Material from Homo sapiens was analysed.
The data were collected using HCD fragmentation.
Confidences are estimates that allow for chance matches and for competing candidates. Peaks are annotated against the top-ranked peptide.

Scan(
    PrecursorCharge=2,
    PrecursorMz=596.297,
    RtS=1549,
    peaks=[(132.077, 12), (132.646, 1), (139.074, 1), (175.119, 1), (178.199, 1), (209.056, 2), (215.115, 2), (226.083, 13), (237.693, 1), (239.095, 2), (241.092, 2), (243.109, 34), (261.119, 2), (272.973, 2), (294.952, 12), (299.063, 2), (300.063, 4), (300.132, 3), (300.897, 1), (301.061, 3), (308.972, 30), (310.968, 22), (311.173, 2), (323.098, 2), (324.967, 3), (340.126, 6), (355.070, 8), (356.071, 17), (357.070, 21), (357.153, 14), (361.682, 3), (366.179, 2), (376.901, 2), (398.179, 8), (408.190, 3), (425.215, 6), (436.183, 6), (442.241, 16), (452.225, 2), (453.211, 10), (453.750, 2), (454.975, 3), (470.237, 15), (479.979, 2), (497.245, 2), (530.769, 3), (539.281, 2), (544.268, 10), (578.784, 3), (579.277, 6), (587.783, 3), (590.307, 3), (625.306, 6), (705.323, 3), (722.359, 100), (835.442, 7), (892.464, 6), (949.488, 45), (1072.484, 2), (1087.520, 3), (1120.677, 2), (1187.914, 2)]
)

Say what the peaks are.
215.115 is a2, 226.083 is b2-NH3, 243.109 is b2, 261.119 is y2, 300.132 is b3, 340.126 is b4-NH3, 357.153 is b4, 361.682 is y7^2+, 398.179 is y3, 442.241 is a5, 452.225 is b5-H2O, 453.211 is b5-NH3, 470.237 is b5, 497.245 is y4, 530.769 is y11-NH3^2+, 539.281 is y11^2+, 587.783 is parent-NH3^2+, 590.307 is internal PGAVHQ, 625.306 is y6, 722.359 is y7, 835.442 is y8, 892.464 is y9, 949.488 is y10

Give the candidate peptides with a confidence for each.
  NQGGLPGAVHQN (secure)

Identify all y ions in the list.
y2, y3, y4, y6, y7, y8, y9, y10 and y11.